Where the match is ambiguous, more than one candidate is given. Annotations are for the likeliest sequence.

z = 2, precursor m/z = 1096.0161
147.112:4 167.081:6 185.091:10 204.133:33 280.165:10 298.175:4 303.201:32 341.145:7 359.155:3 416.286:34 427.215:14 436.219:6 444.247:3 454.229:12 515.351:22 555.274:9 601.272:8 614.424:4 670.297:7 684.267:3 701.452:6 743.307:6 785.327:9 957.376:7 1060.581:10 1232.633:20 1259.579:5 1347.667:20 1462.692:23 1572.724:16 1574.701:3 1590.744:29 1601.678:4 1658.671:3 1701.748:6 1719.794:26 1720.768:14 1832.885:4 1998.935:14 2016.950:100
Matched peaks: 147.112 is y1+ +K, 204.133 is y2+ +G, 303.201 is y3+ +V, 416.286 is y4+ +I, 515.351 is y5+ +V, 614.424 is y6+ +V, 701.452 is y7+ +S, 1060.581 is y10+ +EET, 1232.633 is y12+ +GD, 1347.667 is y13+ +D, 1462.692 is y14+ +D, 1590.744 is y15+ +Q, 1719.794 is y16+ +E, 1832.885 is y17+ +L, 2016.950 is y19+ +PS, 359.155 is b4+, 601.272 is b6+ +LE, 1572.724 is y15-H2O+, 1998.935 is y19-H2O+, 341.145 is b4-H2O+, 454.229 is b5-H2O+, 1658.671 is b16-H2O+, 167.081 is internal SP-H2O, 185.091 is internal SP, 280.165 is internal PSL-H2O, 298.175 is internal PSL, 427.215 is internal PSLE, 555.274 is internal PSLEQ
Candidates:
1) SSPSLEQDDGDEETSVVIVGK (confidence 0.99)
Modifications: none
Share of listed intensity explained: 87%
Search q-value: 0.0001
Protein match: Serine/threonine-protein kinase/endoribonuclease IRE1 (ERN1, O75460)
Protein's organism: Homo sapiens

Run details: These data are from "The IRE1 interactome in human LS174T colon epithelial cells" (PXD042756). Source organism: Homo sapiens. Affinity purification mass spectrometry in LS174T colon epithelial cells compared interaction partners of FLAG-tagged IRE1beta and IRE1alpha against empty-vector control cells. Transgene expression was induced with doxycycline, with three pulldown repeats per condition. Recorded for this sample: strain: LS174T; material: colon epithelial cell line. Proteolysis was carried out with trypsin. The measurements were made on Q Exactive. The software merged each recognised isotope cluster into one peak at charge 1.